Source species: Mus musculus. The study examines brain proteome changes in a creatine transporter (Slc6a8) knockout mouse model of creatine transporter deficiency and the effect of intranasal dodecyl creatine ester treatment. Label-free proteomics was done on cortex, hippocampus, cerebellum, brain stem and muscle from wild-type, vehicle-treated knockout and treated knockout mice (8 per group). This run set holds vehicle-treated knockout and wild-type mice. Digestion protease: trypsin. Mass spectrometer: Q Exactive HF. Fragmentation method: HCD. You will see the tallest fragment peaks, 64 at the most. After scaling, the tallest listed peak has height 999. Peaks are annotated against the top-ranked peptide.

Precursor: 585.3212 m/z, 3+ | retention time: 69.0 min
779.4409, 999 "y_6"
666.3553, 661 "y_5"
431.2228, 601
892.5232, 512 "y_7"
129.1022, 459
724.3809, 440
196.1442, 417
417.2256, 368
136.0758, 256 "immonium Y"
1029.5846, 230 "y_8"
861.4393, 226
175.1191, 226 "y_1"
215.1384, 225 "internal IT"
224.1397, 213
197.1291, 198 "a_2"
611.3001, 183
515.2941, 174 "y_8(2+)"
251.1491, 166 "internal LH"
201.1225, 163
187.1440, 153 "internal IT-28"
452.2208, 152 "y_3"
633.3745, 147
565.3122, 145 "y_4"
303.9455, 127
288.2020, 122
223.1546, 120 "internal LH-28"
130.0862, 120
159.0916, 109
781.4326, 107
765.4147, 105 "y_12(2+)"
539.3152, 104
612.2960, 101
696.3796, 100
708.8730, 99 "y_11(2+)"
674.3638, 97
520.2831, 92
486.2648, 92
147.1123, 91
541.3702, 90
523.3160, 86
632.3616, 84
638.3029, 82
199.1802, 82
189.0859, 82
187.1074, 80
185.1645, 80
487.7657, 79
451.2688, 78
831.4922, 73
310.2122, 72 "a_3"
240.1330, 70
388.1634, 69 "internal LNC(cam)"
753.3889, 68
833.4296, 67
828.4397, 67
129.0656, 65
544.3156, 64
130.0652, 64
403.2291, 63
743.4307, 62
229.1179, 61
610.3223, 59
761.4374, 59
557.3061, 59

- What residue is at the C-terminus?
  That is arginine (R).

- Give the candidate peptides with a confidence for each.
  (pyro)-QLLNC(cam)LHIITLYNR, probability 99%

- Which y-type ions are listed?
  y1, y3, y4, y5, y6, y7, y8, y11 and y12.

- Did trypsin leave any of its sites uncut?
  Zero.